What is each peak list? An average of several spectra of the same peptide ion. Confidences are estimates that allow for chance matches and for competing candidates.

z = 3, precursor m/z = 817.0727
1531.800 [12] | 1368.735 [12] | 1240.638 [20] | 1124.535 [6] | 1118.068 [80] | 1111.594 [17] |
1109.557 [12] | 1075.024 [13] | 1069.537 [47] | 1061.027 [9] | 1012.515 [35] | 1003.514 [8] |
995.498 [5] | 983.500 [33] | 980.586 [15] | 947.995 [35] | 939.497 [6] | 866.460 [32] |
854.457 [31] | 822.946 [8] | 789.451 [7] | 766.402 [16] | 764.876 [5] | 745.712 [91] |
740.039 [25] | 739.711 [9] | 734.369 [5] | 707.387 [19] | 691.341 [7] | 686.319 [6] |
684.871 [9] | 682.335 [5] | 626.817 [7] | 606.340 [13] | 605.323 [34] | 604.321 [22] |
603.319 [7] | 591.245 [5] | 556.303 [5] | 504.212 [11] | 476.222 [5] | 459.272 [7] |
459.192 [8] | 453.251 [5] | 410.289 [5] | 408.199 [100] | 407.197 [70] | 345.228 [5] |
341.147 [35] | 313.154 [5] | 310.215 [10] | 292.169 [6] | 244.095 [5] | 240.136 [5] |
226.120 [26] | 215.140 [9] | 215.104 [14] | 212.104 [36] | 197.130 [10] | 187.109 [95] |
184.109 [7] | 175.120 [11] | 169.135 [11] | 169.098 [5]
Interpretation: DVPNEYSIYKEKEFTFNGIR
Probability correct: 0.99
PTMs: none
Calculated mass: 2448.1961 Da
Explained intensity: 65%
Cleavages seen: 17 of 19
Protein match: D-alanyl-D-alanine carboxypeptidase DacA (dacA, P0AEB2)
Species: Escherichia coli
Labelled peaks:
m/z 187.109: a2
m/z 745.712: y18+++
m/z 1118.068: y18++
m/z 1069.537: y17++
m/z 212.104: PN internal
m/z 1012.515: y16++
m/z 947.995: y15++
m/z 341.147: PNE internal
m/z 983.500: y8
m/z 866.460: y14++
m/z 854.457: y7
m/z 1240.638: y10
m/z 707.387: y6
m/z 1111.594: y9
m/z 766.402: y12++
m/z 215.104: b2
m/z 606.340: y5
m/z 1531.800: y12
m/z 1368.735: y11
m/z 1109.557: y18-NH3++
m/z 504.212: PNEY internal
m/z 175.120: y1
m/z 169.135: VP-CO internal
m/z 197.130: VP internal
m/z 1061.027: y17-NH3++
m/z 684.871: y11++
m/z 822.946: y13++
m/z 1003.514: y16-H2O++
m/z 184.109: PN-CO internal
m/z 459.272: y4
m/z 292.169: YK internal
m/z 556.303: y9++
m/z 244.095: NE internal
m/z 591.245: PNEYS internal
m/z 345.228: y3

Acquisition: The sample was obtained from Escherichia coli. Tandem mass spectra were obtained by HCD.